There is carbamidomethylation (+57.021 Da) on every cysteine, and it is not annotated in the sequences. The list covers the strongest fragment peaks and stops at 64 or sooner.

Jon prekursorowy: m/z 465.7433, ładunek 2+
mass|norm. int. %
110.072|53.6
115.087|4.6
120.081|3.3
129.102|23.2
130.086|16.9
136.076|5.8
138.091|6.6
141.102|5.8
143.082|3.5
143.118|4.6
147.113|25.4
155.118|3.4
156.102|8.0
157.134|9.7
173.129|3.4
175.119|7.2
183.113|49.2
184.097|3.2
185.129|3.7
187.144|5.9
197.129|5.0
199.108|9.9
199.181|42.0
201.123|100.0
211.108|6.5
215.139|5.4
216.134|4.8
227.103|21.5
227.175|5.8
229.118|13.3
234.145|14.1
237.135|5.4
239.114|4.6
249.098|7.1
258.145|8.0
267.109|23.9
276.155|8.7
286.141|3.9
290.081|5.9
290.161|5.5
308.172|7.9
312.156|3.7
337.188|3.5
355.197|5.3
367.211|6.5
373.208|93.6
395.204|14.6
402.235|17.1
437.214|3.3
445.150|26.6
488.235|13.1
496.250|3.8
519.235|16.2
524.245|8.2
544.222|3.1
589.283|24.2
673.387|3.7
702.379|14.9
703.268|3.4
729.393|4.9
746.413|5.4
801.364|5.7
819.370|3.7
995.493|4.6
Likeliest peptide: EVLTDPEK
Confidence in the match: 0.99
Modifications: none
Elemental formula: C40H67N9O16
Calculated mass: 929.4706 Da
Precursor mass error: +1.6 ppm
Bond coverage: 6 of 7
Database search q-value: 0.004
Residues the ladder does not order: E1-V2
Annotation: y1+ 147.113 | y2+ 276.155 | y3+ 373.208 | y4+ 488.235 | y5+ 589.283 | b2+ 229.118 | y1-H2O+ 129.102 | y1-NH3+ 130.086 | y2-H2O+ 258.145 | y3-H2O+ 355.197 | y5-H2O++ 286.141 | b2-H2O+ 211.108 | a2+ 201.123

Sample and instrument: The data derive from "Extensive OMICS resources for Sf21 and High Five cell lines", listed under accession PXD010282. The study's record names Spodoptera frugiperda and Trichoplusia ni. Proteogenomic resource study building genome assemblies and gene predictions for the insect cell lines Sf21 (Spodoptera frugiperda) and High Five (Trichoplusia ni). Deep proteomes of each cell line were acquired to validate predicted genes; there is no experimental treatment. Recorded for this sample: strain: Sf21; material: cells; extract: tryptic peptides, high pH reversed-phase prefractionated; method: MaxQuant Andromeda peak list, HCD FTMS. Enzyme: trypsin. Where isotope peaks gave a fragment's charge, it was converted to its singly charged m/z.